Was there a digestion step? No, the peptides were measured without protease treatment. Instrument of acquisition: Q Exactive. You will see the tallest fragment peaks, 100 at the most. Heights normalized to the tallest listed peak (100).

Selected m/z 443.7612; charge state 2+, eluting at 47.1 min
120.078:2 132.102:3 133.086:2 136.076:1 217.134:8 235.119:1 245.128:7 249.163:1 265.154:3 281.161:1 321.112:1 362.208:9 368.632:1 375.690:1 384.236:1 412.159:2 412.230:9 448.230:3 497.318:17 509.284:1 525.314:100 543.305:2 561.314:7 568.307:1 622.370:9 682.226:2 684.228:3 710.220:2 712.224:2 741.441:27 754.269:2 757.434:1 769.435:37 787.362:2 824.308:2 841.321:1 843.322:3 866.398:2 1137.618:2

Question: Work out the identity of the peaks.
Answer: 265.154 (y2), 362.208 (y3), 412.230 (b4), 525.314 (b5), 622.370 (b6), 769.435 (b7), 384.236 (a4), 497.318 (a5), 741.441 (a7), 217.134 (internal-PF-CO), 245.128 (internal-PF)

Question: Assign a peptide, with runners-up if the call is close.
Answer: RPSALPFV
P(correct): 90%
Other possibilities: PRASIPVF, 5%

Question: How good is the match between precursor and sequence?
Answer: We calculate m/z 443.7609, so the error is +0.7 ppm.

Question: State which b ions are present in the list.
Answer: b4, b5, b6 and b7.

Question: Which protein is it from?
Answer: Transformation/transcription domain-associated protein (TRRAP, Q9Y4A5), residues 1035 to 1042.

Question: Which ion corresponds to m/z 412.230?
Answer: The peak at m/z 412.230 belongs to b4, i.e. the first 4 residues (RPSA), charge 1+.